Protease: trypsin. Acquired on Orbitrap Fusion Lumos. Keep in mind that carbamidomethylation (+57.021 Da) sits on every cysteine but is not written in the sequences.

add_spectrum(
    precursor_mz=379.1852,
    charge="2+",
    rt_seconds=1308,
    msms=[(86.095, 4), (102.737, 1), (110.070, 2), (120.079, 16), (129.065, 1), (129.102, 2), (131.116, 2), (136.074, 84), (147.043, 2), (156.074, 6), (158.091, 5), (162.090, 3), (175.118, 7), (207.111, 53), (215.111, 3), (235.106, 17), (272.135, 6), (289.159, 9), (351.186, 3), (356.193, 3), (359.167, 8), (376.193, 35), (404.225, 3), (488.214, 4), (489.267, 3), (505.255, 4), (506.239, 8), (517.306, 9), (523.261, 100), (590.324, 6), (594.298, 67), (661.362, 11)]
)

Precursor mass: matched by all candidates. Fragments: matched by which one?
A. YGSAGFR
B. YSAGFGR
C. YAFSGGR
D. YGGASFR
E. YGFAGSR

C, namely YAFSGGR. The matched b and y ions number 2 for A, 2 for B, 6 for C, 2 for D and 2 for E.

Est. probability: 99%
What each peak is:
523.26	y5+
136.07	imm. Y
594.30	y6+
207.11	a2+
376.19	y4+
235.11	b2+
120.08	imm. F
289.16	y3+
359.17	y4-NH3+
506.24	y5-NH3+
175.12	y1+
272.14	y3-NH3+
158.09	y1-NH3+
505.26	y5-H2O+
215.11	y2-NH3+